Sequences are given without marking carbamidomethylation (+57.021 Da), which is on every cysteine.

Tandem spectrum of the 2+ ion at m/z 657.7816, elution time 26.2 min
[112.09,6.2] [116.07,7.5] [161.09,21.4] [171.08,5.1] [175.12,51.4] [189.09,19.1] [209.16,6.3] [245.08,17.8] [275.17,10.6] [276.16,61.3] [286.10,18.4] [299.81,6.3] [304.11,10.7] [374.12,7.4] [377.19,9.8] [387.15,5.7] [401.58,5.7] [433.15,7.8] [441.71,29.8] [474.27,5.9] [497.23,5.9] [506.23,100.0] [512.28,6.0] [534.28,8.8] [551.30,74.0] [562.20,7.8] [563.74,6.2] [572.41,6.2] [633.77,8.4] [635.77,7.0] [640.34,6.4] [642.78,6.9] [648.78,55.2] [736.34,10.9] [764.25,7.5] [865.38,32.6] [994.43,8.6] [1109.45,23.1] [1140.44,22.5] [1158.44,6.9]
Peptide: STDEESDGYRR 0.99
Calculated mass: 1313.5484 Da
Share of listed intensity explained: 78%
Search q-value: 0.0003
Species: Pseudomonas aeruginosa
Precursor neutral mass: 1313.549 Da
Ion assignments:
mz,ion
112.09,immonium R-NH3
161.09,a2
171.08,b2-H2O
175.12,y1
189.09,b2
245.08,internal DE
286.10,b3-H2O
304.11,b3
374.12,internal DEE
377.19,y6^2
433.15,b4
441.71,y7^2
497.23,y8-H2O^2
506.23,y8^2
534.28,y4-NH3
551.30,y4
562.20,b5
563.74,y9^2
648.78,p-H2O^2
736.34,y6-NH3
764.25,b7
865.38,y7-NH3
994.43,y8-NH3
1109.45,y9-NH3
1140.44,b10

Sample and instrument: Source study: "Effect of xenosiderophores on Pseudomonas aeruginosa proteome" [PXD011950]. The sample derives from Pseudomonas aeruginosa PAO1. Experimental condition: strain: PAO1; material: cell lysate; medium: iron-starvation medium. The peptides result from digestion with trypsin. Data acquired on Q Exactive.